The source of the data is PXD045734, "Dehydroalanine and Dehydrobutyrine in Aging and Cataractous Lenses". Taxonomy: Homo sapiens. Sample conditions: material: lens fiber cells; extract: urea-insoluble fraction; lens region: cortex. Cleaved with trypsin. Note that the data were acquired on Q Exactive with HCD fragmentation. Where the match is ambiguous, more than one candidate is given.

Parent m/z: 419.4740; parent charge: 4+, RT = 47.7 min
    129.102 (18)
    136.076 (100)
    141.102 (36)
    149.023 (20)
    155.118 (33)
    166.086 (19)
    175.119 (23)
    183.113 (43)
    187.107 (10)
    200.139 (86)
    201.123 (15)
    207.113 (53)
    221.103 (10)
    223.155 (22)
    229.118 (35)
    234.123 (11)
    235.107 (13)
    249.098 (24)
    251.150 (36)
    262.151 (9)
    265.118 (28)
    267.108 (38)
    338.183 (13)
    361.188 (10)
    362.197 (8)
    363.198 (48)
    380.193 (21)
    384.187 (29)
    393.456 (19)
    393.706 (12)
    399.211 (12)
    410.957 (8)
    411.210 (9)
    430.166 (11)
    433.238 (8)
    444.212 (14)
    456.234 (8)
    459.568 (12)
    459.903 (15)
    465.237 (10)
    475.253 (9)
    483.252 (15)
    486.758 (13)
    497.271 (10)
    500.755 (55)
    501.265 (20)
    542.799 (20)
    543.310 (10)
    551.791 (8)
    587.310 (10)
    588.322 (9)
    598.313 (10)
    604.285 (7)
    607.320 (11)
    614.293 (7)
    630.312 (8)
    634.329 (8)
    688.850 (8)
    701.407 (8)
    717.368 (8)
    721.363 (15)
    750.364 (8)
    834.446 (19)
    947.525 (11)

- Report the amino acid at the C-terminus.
  V = valine.

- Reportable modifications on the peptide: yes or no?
  None to report.

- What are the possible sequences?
  #1 NIAYEHILSHLHEV - near certain, 99%

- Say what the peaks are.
  136.076 Imm-Y, 200.139 a2, 229.118 y2-H2O, 384.187 y3, 380.193 internal EHI, 542.799 y9++, 834.446 y7, 483.252 y12+++, 721.363 y6, 459.903 y11+++ iso1, 338.183 internal LSH, 459.568 y11+++, 607.320 y10++, 947.525 y8, 598.313 y10-H2O++, 497.271 y4, 361.188 y6++, 362.197 y9+++, 634.329 y5, 688.850 y11++

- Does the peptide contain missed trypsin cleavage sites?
  No missed cleavages.